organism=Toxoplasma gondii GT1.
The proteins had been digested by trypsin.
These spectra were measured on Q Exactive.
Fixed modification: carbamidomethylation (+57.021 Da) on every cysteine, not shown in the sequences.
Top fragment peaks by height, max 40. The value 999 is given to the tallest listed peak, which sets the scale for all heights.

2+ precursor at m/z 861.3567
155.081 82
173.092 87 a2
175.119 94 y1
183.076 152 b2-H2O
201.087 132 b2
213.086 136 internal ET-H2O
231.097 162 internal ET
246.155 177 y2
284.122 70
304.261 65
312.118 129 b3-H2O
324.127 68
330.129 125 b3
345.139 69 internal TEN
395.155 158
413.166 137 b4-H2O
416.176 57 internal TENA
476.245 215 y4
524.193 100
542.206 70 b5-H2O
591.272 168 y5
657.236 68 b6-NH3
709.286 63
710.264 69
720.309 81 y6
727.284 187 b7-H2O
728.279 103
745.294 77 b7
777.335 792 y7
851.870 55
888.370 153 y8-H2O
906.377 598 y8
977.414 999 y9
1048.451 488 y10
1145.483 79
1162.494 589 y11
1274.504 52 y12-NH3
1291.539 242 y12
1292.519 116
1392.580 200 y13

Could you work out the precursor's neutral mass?
It is 1720.699 Da, since (m/z − 1.00728) × 2 gives that value.

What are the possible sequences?
EAETENAAEGEDTEAR [very high, 99%]

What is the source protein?
CHY zinc finger domain-containing protein (TGGT1_230440, S7WB93), residues 96 to 111.

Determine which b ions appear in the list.
b2, b3 and b7.